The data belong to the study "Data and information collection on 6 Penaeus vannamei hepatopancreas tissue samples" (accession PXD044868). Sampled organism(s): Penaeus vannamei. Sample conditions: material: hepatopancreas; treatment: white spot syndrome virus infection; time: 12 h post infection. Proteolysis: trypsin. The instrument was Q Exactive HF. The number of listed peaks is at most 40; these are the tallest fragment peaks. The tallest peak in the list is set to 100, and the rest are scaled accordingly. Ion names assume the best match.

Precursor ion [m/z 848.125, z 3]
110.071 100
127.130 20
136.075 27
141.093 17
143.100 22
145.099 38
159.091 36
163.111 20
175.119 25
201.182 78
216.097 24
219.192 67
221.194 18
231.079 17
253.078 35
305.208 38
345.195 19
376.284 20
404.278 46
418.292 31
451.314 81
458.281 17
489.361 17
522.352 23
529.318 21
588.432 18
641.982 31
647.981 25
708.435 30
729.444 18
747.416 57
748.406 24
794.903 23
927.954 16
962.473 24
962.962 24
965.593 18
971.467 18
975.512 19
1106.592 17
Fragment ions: y1 (451.314), y2 (522.352), y3 (708.435), b1 (404.278), b4 (747.416), b6 (975.512), b11++ (794.903), a1 (376.284), H immonium (110.071), W immonium (159.091)
Best candidate: [iTRAQ8plex]-VVEDPMFTHLDFVWAK[iTRAQ8plex] (0.90)
Mods: an iTRAQ 8-plex tag on the N-terminus and an iTRAQ 8-plex tag on K16 | Bond coverage: 7 of 15 | Species: Penaeus vannamei | Neutral mass: 2541.353 Da